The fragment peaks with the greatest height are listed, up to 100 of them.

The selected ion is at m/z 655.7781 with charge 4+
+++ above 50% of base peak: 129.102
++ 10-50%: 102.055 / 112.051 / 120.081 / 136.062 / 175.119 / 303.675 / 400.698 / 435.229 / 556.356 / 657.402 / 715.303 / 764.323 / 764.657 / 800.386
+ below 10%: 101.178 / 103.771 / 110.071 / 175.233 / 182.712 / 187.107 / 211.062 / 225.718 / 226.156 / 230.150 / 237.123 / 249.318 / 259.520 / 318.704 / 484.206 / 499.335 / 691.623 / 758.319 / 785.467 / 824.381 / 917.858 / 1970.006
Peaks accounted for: -
First choice: unassigned
Measured neutral mass: 2619.083 Da

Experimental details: Derived from Homo sapiens. Experimental condition: material: cultured cells (cell line). The mass spectrometer was Q Exactive HF.